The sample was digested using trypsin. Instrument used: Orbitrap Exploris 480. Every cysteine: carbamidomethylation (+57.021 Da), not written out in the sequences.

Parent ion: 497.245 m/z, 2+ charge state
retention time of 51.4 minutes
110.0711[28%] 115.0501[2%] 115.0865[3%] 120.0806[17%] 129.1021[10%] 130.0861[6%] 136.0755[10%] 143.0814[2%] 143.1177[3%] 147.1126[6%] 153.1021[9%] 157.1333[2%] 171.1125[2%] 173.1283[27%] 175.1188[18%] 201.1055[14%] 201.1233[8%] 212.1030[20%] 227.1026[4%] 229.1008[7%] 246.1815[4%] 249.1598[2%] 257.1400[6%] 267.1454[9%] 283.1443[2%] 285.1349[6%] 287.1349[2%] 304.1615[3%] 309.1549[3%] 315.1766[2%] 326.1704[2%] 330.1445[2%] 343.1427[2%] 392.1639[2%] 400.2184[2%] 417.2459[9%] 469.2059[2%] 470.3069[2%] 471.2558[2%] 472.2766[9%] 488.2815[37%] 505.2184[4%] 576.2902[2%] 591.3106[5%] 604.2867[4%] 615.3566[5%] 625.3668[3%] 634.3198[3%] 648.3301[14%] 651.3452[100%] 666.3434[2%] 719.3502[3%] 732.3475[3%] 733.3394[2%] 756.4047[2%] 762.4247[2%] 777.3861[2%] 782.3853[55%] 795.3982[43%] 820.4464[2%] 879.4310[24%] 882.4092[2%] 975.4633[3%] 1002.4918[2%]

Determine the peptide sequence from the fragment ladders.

A neutral mass of 992.475 Da follows from the precursor at m/z 497.245 with charge 2+.

Start at 19.018 (water plus a proton) and follow the y series from the C-terminus:
y1 175.1188: +156.1010 = R
y2 304.1615: +129.0427 = E
y3 417.2459: +113.0844 = L/I
y4 488.2815: +71.0356 = A
y5 651.3452: +163.0637 = Y
y6 782.3853: +131.0401 = M
y7 879.4310: +97.0457 = P
Difference between MH+ and the last y ion: 114.05 = maybe N, or G + G

b fragments, read from the N-terminus, starting with one proton (1.007):
b? 115.0501: +114.0428 = maybe N, or G + G
b? 212.1030: +97.0529 = P
b? 343.1427: +131.0397 = M

Reading, N- to C-terminus: [gap 114.0428]PMYALER (unresolved stretches are given as masses). L stands for leucine or isoleucine, which have the same mass.

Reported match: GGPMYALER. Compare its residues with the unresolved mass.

Gap 114.0428 -> GG (114.043)
The peptide's calculated mass is 992.475 Da.

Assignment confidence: 99%
Annotated peaks: {"175.1188": "y1", "304.1615": "y2", "417.2459": "y3", "488.2815": "y4", "651.3452": "y5", "782.3853": "y6", "879.4310": "y7", "115.0501": "b2", "212.1030": "b3", "343.1427": "b4", "287.1349": "y2-NH3", "400.2184": "y3-NH3", "471.2558": "y4-NH3", "634.3198": "y5-NH3", "201.1055": "int PM-CO", "229.1008": "int PM", "392.1639": "int PMY", "136.0755": "imm(Y)"}